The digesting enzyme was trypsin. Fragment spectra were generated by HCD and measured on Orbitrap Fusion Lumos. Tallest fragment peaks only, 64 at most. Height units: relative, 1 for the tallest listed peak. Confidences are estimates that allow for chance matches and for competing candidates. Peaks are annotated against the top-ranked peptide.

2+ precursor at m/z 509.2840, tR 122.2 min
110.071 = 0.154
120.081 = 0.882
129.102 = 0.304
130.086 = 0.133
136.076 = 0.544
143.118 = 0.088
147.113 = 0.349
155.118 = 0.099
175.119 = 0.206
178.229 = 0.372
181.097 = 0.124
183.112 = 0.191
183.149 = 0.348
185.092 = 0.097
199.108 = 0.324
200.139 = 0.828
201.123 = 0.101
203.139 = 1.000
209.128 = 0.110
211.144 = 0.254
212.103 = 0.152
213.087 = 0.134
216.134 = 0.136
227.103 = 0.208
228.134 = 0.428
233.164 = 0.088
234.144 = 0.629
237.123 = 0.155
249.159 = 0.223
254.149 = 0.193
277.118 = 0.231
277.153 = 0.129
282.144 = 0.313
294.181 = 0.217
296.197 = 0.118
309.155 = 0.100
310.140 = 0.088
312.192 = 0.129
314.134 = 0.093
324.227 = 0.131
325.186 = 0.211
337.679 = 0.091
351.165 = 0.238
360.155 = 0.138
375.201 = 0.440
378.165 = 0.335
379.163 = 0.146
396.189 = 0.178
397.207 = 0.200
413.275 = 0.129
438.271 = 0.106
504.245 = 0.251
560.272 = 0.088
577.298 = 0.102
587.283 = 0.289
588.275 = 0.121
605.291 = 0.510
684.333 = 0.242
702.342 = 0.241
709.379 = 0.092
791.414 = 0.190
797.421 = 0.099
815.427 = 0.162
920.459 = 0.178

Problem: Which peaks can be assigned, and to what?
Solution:
203.139,y2
413.275,y4
228.134,b2
375.201,b3
504.245,b4
605.291,b5
702.342,b6
815.427,b7
587.283,b5-H2O
684.333,b6-H2O
797.421,b7-H2O
200.139,a2
577.298,a5
294.181,TPI-H2O internal
312.192,TPI internal
324.227,PIL internal
360.155,FET-H2O internal
378.165,FET internal
120.081,imm F

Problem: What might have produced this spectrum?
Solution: NLFETPILA (99%)

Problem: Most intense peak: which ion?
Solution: What appears at m/z 203.139 is y2, namely the last 2 residues (LA), charge 1+.

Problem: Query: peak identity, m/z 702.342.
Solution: What appears at m/z 702.342 is b6, namely the first 6 residues (NLFETP), charge 1+.